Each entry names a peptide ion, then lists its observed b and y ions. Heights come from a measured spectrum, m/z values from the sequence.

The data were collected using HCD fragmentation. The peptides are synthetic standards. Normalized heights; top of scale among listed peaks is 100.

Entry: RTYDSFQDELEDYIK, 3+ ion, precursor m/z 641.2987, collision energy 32
147.113 | 15 [y1]
258.156 | 2 [b2]
260.197 | 10 [y2]
312.143 | 3 [b5^2]
385.677 | 1 [b6^2]
390.711 | 2 [y6^2]
421.219 | 7 [b3]
423.260 | 13 [y3]
449.706 | 1 [b7^2]
507.220 | 3 [b8^2]
536.246 | 41 [b4]
538.287 | 18 [y4]
571.741 | 1 [b9^2]
623.278 | 100 [b5]
667.330 | 33 [y5]
770.347 | 49 [b6]
780.414 | 31 [y6]
898.405 | 13 [b7]
909.456 | 15 [y7]
1013.432 | 14 [b8]
1024.483 | 35 [y8]
1142.475 | 12 [b9]
1152.542 | 6 [y9]
1499.629 | 1 [b12]

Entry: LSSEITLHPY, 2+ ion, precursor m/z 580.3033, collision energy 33
182.081 | 12 [y1]
201.123 | 71 [b2]
279.134 | 100 [y2]
288.155 | 4 [b3]
315.666 | 2 [y5^2]
372.208 | 3 [y6^2]
416.193 | 72 [y3]
417.198 | 34 [b4]
529.277 | 21 [y4]
530.282 | 7 [b5]
630.325 | 97 [y5]
631.330 | 28 [b6]
743.409 | 80 [y6]
744.414 | 22 [b7]
872.451 | 26 [y7]
881.473 | 4 [b8]
959.483 | 81 [y8]
1046.515 | 60 [y9]

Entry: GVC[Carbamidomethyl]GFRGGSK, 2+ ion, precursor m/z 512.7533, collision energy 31
147.113 | 7 [y1]
157.097 | 14 [b2]
234.145 | 3 [y2]
317.128 | 7 [b3]
348.188 | 4 [y4]
434.708 | 100 [y8^2]
484.243 | 9 [y9^2]
504.289 | 2 [y5]
651.357 | 6 [y6]
677.319 | 2 [b6]
708.379 | 37 [y7]
791.362 | 2 [b8]
868.409 | 58 [y8]
878.394 | 7 [b9]

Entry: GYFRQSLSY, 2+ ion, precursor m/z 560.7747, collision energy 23
182.081 | 52 [y1]
221.092 | 5 [b2]
269.113 | 86 [y2]
368.160 | 2 [b3]
370.180 | 3 [b6^2]
382.197 | 3 [y3]
426.722 | 4 [b7^2]
450.732 | 2 [y7^2]
470.238 | 19 [b8^2]
524.262 | 4 [b4]
597.288 | 2 [y5]
652.320 | 6 [b5]
739.352 | 13 [b6]
753.389 | 6 [y6]
852.436 | 100 [b7]
900.457 | 20 [y7]
939.468 | 59 [b8]

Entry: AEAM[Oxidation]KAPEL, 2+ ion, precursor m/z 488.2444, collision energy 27
132.102 | 38 [y1]
201.087 | 100 [b2]
261.145 | 5 [y2]
272.124 | 17 [b3]
309.649 | 3 [b6^2]
352.686 | 3 [y6^2]
358.197 | 46 [y3]
388.205 | 45 [y7^2]
419.159 | 10 [b4]
422.697 | 12 [b8^2]
429.234 | 13 [y4]
452.726 | 3 [y8^2]
547.254 | 13 [b5]
557.329 | 27 [y5]
618.292 | 46 [b6]
704.365 | 26 [y6]
715.344 | 5 [b7]
775.402 | 84 [y7]
844.387 | 33 [b8]
904.444 | 3 [y8]

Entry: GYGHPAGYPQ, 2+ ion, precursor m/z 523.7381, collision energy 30
147.076 | 27 [y1]
244.129 | 100 [y2]
402.177 | 2 [b8^2]
407.193 | 1 [y3]
415.172 | 9 [b4]
450.704 | 4 [b9^2]
512.225 | 2 [b5]
583.262 | 4 [b6]
632.304 | 2 [y6]
640.284 | 8 [b7]
803.347 | 63 [b8]
826.384 | 2 [y8]

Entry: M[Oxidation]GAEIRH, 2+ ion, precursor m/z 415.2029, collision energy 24
156.077 | 80 [y1]
205.064 | 60 [b2]
276.101 | 40 [b3]
277.656 | 5 [y4^2]
312.178 | 32 [y2]
313.174 | 17 [y5^2]
337.668 | 9 [b6^2]
341.685 | 7 [y6^2]
405.144 | 18 [b4]
425.262 | 66 [y3]
518.228 | 4 [b5]
554.305 | 100 [y4]
625.342 | 54 [y5]
674.329 | 47 [b6]
682.363 | 76 [y6]

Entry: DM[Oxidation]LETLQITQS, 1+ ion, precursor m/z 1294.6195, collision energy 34
234.108 | 6 [y2]
263.070 | 100 [b2]
335.156 | 17 [y3]
376.154 | 83 [b3]
448.240 | 3 [y4]
505.196 | 51 [b4]
576.299 | 7 [y5]
606.244 | 46 [b5]
689.383 | 1 [y6]
719.328 | 35 [b6]
847.387 | 21 [b7]
960.471 | 10 [b8]
1061.518 | 2 [b9]

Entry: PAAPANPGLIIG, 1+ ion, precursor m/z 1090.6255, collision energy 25
240.134 | 5 [b3]
337.187 | 2 [b4]
408.224 | 9 [b5]
522.267 | 77 [b6]
569.366 | 100 [y6]
619.320 | 6 [b7]
676.341 | 9 [b8]
683.409 | 19 [y7]
789.425 | 62 [b9]
851.499 | 70 [y9]
902.509 | 99 [b10]
922.536 | 28 [y10]
993.573 | 1 [y11]
1015.594 | 80 [b11]

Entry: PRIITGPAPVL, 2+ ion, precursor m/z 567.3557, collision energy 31
132.102 | 5 [y1]
231.170 | 4 [y2]
319.703 | 3 [b6^2]
328.223 | 34 [y3]
368.229 | 4 [b7^2]
403.748 | 11 [b8^2]
452.274 | 22 [b9^2]
480.329 | 3 [b4]
501.808 | 3 [b10^2]
581.377 | 2 [b5]
638.398 | 13 [b6]
735.451 | 4 [b7]
806.488 | 100 [b8]
1002.609 | 6 [b10]

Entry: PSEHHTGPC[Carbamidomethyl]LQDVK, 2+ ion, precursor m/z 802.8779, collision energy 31
147.113 | 15 [y1]
246.181 | 39 [y2]
314.135 | 12 [b3]
361.208 | 15 [y3]
451.194 | 22 [b4]
489.267 | 12 [y4]
502.206 | 5 [b9^2]
558.748 | 5 [b10^2]
577.785 | 5 [y10^2]
588.253 | 29 [b5]
602.351 | 5 [y5]
622.777 | 12 [b11^2]
646.314 | 24 [y11^2]
680.291 | 100 [b12^2]
689.300 | 20 [b6]
710.836 | 5 [y12^2]
729.825 | 27 [b13^2]
746.322 | 5 [b7]
754.352 | 12 [y13^2]
859.434 | 12 [y7]
916.456 | 39 [y8]
1017.503 | 51 [y9]
1154.562 | 41 [y10]
1244.548 | 12 [b11]
1291.621 | 5 [y11]
1359.575 | 29 [b12]
1458.643 | 2 [b13]

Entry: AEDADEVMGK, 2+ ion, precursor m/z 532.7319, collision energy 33
147.113 | 18 [y1]
201.087 | 59 [b2]
204.134 | 27 [y2]
316.114 | 23 [b3]
335.175 | 41 [y3]
434.243 | 14 [y4]
563.286 | 13 [y5]
678.313 | 27 [y6]
749.350 | 31 [y7]
864.377 | 100 [y8]
993.419 | 6 [y9]